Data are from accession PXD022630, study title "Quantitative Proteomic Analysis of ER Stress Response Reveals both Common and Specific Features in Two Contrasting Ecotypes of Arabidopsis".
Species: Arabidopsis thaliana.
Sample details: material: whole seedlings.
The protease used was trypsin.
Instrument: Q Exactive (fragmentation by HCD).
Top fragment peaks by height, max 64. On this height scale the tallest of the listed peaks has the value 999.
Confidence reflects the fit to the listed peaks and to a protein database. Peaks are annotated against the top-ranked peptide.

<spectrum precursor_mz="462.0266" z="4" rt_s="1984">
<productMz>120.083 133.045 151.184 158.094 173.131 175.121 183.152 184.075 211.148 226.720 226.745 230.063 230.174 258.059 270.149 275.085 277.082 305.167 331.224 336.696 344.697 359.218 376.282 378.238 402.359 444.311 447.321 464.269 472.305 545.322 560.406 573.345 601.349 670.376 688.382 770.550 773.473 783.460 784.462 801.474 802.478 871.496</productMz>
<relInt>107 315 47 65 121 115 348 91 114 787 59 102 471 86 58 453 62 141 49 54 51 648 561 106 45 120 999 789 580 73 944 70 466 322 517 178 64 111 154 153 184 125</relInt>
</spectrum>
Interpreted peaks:
376.282  y1
447.321  y2
560.406  y3
770.550  y5
359.218  b1
472.305  b2
601.349  b3
688.382  b4
801.474  b5
670.376  b4-H2O
783.460  b5-H2O
331.224  a1
444.311  a2
773.473  a5
183.152  int(PI-CO)
211.148  int(PI)
275.085  int(C[Carbamidomethyl]N)
133.045  imm(C(cam))
230.174  whole tag
Likeliest peptide: [TMT6plex]-ELESIC[Carbamidomethyl]NPIIAK[TMT6plex] - almost certain
Formula: C76[13C]8H143N17[15N]2O24S
Calculated mass: 1844.0483 Da
Precursor error: +15.7 ppm
Share of listed intensity explained: 68%
Observed mass: 1844.077 Da
Order not shown by the fragments: C6-N7, P8-I9